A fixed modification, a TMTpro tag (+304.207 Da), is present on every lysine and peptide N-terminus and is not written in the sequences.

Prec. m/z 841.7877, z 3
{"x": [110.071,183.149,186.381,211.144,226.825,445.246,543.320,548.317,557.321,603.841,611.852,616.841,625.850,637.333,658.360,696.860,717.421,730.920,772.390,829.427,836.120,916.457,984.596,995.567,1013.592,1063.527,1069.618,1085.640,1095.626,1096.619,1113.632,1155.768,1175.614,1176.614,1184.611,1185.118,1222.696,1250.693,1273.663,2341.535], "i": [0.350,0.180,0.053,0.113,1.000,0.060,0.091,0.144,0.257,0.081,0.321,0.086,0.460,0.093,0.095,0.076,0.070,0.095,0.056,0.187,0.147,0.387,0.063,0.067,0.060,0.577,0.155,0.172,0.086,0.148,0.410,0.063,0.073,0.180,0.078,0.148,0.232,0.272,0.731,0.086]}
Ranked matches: {"RVFAYATHPIFSGNAANNLR": 0.90}
Mods: only the fixed ones; Error: -2.2 ppm; Intensity explained: 70%; Bond coverage: 7 of 19; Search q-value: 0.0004; Observed mass: 2522.341 Da; Order not shown by the fragments: R1-T7, G13-N14, A15-R20
Assignments:
m/z 1273.663: y12
m/z 1063.527: y10
m/z 625.850: b8^2
m/z 1113.632: b7
m/z 916.457: y9
m/z 110.071: Imm-H
m/z 1250.693: b8
m/z 557.321: b7^2
m/z 1222.696: a8
m/z 829.427: y8
m/z 1176.614: y11
m/z 183.149: int. PI-CO
m/z 1085.640: a7
m/z 1096.619: b7-NH3
m/z 836.120: p-NH3^3
m/z 548.317: b7-H2O^2
m/z 211.144: int. PI
m/z 658.360: y6
m/z 730.920: b10^2
m/z 637.333: y12^2
m/z 1095.626: b7-H2O
m/z 616.841: b8-H2O^2
m/z 696.860: y13-H2O^2
m/z 995.567: b6-NH3
m/z 445.246: int. PIFS

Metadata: Proteins were proteolysed with trypsin. Spectrometer: Orbitrap Fusion Lumos.